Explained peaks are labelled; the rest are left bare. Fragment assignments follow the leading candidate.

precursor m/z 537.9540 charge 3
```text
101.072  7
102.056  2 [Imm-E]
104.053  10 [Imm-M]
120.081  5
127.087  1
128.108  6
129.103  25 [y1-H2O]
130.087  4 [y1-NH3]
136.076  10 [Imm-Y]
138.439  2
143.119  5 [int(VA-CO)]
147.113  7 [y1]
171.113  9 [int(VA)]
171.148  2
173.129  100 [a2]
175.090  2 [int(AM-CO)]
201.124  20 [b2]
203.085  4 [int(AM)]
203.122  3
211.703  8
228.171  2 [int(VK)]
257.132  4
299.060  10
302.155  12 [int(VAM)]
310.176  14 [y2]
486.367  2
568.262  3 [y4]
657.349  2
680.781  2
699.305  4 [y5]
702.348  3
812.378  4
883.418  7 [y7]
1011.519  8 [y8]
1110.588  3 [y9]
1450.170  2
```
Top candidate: TVVAMVKALMEEYK
Assignment confidence: confident, 99%
Runners-up: none in contention
Modified residues: none | Molecular formula: C72H122N16O21S2 | Calculated mass: 1610.8412 Da | Precursor mass error: -0.6 ppm | Backbone bonds with an ion: 8 of 13 | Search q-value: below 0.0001 | Protein: Probable fructose-bisphosphate aldolase (fbaA, P13243) | Residues: 62-75 | Species: Bacillus subtilis | Precursor neutral mass: 1610.840 Da | Residues the ladder does not order: T1-V2, V3-M5, A8-L9

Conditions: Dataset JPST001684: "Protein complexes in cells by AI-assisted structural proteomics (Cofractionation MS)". Sample from Bacillus subtilis subsp. subtilis str. 168. Proteins were proteolysed with trypsin. Note that the instrument was Q Exactive.